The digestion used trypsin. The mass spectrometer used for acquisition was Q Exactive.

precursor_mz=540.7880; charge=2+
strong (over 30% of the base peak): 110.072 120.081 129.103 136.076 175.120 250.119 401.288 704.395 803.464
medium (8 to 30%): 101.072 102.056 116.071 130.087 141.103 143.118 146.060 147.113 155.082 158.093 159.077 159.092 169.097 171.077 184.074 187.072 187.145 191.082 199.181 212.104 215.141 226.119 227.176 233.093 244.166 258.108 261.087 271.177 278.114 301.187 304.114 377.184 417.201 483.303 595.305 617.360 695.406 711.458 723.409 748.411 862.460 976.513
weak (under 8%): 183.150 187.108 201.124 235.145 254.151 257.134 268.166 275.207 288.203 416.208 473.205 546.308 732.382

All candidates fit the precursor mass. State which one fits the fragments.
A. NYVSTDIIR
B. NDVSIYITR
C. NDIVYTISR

Option A.

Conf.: 0.99
Matched peaks: 175.12 is y1+ +R, 288.20 is y2+ +I, 401.29 is y3+ +I, 617.36 is y5+ +TD, 704.40 is y6+ +S, 803.46 is y7+ +V, 278.11 is b2+ +NY, 377.18 is b3+ +V, 158.09 is y1-NH3+, 271.18 is y2-NH3+, 261.09 is b2-NH3+, 250.12 is a2+, 169.10 is VS-H2O internal, 187.11 is VS internal, 199.18 is II-CO internal, 227.18 is II internal, 304.11 is STD internal, 417.20 is STDI internal, 136.08 is Imm-Y